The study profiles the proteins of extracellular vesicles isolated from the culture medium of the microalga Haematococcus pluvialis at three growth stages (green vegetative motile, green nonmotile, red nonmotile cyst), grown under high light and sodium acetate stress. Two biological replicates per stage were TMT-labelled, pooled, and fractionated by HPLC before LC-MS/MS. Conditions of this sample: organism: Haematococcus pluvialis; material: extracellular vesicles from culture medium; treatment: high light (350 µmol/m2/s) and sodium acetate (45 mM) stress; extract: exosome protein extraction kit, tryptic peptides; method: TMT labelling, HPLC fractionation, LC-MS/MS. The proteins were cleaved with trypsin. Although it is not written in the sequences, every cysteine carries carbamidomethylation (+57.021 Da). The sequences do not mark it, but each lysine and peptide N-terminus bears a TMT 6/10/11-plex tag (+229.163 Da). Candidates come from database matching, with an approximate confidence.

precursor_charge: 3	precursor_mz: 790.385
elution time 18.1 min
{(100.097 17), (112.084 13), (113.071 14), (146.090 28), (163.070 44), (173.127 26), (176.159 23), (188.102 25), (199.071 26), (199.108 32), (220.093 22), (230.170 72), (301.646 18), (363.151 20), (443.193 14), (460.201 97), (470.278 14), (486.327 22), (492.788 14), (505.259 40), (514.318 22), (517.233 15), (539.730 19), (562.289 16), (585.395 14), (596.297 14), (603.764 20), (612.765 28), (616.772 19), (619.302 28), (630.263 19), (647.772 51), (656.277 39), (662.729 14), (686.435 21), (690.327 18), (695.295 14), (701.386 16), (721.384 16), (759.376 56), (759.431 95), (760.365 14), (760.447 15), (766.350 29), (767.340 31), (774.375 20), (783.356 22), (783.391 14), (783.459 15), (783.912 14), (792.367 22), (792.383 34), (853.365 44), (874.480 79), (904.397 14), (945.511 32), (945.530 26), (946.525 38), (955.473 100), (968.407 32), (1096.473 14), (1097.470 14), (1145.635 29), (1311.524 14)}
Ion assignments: y2 163.070; y4 363.151; y5 460.201; y7 874.480; y8 945.511; y10 1145.635; y12²⁺ 701.386; b2 505.259; b3 562.289; b4 619.302; b5 766.350; b6 853.365; b7 968.407; b8 1096.473; b14²⁺ 955.473; b7-CH4SO 904.397; intact tag 230.170; b8+i 1097.470
Ranked matches:
* M[Oxidation]QGGM[Oxidation]SDQQSLAGKPEASG [near certain]
Matched intensity: 40%
Neutral mass: 2368.133 Da
Residues whose order the peaks leave open: M1-Q2, S10-L11, G13-K14, E16-A17, S18-G19